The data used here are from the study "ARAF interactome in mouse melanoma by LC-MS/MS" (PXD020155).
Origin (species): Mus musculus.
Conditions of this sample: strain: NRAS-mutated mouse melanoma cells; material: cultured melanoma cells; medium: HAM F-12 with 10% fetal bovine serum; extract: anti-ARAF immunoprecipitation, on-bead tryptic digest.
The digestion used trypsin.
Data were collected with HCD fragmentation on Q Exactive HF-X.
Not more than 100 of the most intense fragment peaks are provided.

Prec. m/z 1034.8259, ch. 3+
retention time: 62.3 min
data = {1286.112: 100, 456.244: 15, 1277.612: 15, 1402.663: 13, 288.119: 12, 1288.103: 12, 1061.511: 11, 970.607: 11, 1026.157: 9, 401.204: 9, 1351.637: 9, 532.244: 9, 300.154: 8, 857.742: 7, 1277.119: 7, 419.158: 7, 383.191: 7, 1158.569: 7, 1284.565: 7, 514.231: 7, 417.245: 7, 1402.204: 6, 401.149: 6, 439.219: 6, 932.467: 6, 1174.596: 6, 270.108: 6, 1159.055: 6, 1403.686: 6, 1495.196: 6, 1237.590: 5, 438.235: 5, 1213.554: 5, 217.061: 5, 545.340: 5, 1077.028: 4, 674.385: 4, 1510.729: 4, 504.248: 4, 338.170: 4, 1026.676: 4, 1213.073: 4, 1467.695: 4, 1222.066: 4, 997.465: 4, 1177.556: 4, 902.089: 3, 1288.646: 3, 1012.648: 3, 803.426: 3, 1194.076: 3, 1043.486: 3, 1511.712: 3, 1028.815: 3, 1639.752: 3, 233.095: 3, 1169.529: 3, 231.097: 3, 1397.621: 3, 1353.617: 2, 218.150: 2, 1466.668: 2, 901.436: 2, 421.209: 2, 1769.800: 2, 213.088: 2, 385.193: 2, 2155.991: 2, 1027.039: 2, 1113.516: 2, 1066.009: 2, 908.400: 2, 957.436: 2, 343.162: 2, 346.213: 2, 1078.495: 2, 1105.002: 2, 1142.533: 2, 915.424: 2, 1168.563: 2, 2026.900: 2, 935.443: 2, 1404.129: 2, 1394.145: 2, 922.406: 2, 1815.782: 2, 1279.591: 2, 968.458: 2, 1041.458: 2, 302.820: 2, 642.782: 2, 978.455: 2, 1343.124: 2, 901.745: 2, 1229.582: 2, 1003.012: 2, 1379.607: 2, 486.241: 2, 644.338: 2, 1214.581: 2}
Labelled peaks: 218.150 y2 | 346.213 y3 | 417.245 y4 | 545.340 y5 | 674.385 y6 | 803.426 y7 | 932.467 y8 | 1061.511 y9 | 1174.596 y10 | 644.338 y11++ | 1077.028 y18++ | 1158.569 y19++ | 1194.076 y20++ | 1237.590 y21++ | 1286.112 y22++ | 1351.637 y23++ | 1466.668 y25++ | 1495.196 y26++ | 300.154 b3 | 401.204 b4 | 532.244 b5 | 1815.782 b16 | 908.400 b16++ | 1043.486 y9-H2O | 1277.119 y22-H2O++ | 1277.612 y22-NH3++ | 1343.124 y23-NH3++ | 383.191 b4-H2O | 514.231 b5-H2O | 504.248 a5 | 1028.815 precursor-H2O+++ | 213.088 internal ET-H2O | 231.097 internal ET | 233.095 internal TM | 270.108 internal GET-H2O | 288.119 internal GET | 419.158 internal GETM
Match: IGETMPSAYSSRYEQDLIEEEEKAQAK, 99%
PTMs: none
Elemental formula: C132H208N34O50S
Calculated monoisotopic mass: 3101.4499 Da
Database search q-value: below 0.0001
Protein's organism: Mus musculus
Neutral mass: 3101.456 Da